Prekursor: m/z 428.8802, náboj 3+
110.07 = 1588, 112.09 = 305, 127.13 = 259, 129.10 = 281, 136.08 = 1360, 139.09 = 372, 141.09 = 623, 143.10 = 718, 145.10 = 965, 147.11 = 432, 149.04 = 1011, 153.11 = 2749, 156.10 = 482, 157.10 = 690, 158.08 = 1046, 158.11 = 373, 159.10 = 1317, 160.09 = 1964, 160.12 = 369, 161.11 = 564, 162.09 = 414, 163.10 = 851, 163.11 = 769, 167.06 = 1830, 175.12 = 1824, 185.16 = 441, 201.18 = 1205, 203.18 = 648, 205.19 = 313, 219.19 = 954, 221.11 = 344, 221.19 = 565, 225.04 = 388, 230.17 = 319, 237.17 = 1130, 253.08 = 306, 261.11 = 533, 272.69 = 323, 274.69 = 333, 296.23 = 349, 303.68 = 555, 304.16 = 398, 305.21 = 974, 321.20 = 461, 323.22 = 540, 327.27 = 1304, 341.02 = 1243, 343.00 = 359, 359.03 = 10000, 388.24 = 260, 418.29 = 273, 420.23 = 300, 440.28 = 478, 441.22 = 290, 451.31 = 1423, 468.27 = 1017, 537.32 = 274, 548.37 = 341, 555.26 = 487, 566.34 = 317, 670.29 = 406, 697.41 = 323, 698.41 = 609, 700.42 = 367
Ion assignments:
y1 +R 175.12
y2 +E 304.16
y3 +H 441.22
y3++ 221.11
y4 +N 555.26
y5 +N(deam) 670.29
b1 +(itraq8)-Y 468.27
a1 440.28
imm(H) 110.07
imm(R-NH3) 112.09
imm(Y) 136.08
intact tag 305.21
Candidates, best first:
1. (itraq8)-YFN(deam)NHER (confidence 0.85)
PTMs: an iTRAQ 8-plex tag on the N-terminus and deamidation on N3
Calculated monoisotopic mass: 1283.6202 Da
Error: -1.1 ppm
Protein: Putative myosin-X-like (C7M84_004754, A0A423TJN0)
Precursor neutral mass: 1283.619 Da

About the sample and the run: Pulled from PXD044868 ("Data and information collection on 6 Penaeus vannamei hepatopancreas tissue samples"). The sample was sourced from Penaeus vannamei. Hepatopancreas protein extraction, iTRAQ labelling of pooled subgroups (3 per group), LC-MS/MS on a Q Exactive HF. Recorded for this sample: material: hepatopancreas; treatment: white spot syndrome virus infection; time: 12 h post infection. The proteins were cleaved with trypsin. Note that the instrument was Q Exactive HF.